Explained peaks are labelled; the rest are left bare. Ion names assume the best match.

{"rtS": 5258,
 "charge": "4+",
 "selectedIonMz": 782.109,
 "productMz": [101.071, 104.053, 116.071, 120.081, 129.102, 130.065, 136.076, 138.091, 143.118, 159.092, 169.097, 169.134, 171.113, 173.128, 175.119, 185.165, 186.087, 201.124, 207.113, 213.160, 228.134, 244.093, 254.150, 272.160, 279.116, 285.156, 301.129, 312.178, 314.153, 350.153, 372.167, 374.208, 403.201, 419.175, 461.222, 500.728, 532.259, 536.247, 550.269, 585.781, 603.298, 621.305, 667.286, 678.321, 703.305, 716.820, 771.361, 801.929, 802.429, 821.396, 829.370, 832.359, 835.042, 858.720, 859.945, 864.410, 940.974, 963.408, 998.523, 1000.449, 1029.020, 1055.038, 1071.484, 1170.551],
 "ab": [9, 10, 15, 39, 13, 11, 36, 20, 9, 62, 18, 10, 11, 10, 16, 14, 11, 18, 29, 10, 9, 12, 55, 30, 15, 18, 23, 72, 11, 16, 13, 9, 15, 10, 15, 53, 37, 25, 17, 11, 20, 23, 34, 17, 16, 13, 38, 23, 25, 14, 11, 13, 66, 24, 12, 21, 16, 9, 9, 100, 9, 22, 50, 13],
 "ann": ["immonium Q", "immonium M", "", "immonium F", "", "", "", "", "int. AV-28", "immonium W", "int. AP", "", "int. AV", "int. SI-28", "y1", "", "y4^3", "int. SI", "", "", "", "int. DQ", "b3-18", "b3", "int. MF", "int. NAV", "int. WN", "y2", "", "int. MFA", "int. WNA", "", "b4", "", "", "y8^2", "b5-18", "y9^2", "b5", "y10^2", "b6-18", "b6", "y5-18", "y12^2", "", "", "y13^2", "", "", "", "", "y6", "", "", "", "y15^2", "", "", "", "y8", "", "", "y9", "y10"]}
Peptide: ASIMFAP(ox)GFGC(cam)DQSVWNAVAPAFEEDHR
Estimated confidence: confident
Mods: oxidation on P7 and carbamidomethylation on C11 | Explained intensity: 67% | Residues whose order the peaks leave open: A1-I3, P7-Q13, S14-V15, N17-A18, P21-A22, F23-E24, E25-D26

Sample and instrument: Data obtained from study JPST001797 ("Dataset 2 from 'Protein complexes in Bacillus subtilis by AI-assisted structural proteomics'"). The sample comes from Bacillus subtilis subsp. subtilis str. 168. Recorded for this sample: strain: 168; material: cell debris (insoluble fraction); treatment: in-cell crosslinking with DSSO; fraction: SCX 1, SEC 6. Enzymatic digestion was performed using trypsin. Acquisition was done on Q Exactive HF.